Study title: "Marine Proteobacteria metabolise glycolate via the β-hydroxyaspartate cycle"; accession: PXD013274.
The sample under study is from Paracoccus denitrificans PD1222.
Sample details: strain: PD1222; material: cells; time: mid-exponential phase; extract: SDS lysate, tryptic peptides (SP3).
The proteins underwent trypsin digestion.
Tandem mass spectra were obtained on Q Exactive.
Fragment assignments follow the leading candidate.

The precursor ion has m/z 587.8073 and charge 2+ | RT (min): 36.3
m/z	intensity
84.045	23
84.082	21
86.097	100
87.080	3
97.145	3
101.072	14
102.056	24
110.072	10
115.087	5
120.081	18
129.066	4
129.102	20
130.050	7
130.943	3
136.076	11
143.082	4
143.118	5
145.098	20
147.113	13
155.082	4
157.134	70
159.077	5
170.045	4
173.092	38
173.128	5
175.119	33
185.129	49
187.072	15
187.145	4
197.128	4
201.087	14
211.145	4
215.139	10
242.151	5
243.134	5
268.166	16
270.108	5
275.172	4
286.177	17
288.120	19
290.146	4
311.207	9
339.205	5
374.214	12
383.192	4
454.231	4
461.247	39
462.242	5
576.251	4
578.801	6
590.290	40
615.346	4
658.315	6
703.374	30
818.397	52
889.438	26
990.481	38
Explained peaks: y1 +R 175.119; y4 +GAA 374.214; y5 +S 461.247; y6 +E 590.290; y7 +L 703.374; y8 +D 818.397; y9 +A 889.438; y10 +T 990.481; b2 +AL 185.129; b3 +T 286.177; b3-H2O 268.166; b4-H2O 339.205; b5-H2O 454.231; a2 157.134; precursor-H2O^2 578.801; internal-GA-CO 101.072; internal-AA-CO 115.087; internal-GA 129.066; internal-AA 143.082; internal-TA-CO 145.098; internal-TA-H2O 155.082; internal-AD-CO 159.077; internal-TA 173.092; internal-AD 187.072; internal-LT-CO 187.145; internal-LT-H2O 197.128; internal-LT 215.139; internal-LE 243.134; internal-TAD-H2O 270.108; internal-TAD 288.120; imm E-H2O 84.045; imm L/I 86.097; imm E 102.056
Possible peptides:
1. ALTADLESGAAR, probability 0.99
Mods: none
Explained intensity: 80%
Cleavages seen: 8 of 11
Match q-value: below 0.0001
Protein: Signal transduction histidine kinase regulating citrate/malate metabolism (Pden_0539, A1AZF7)
Neutral mass: 1173.600 Da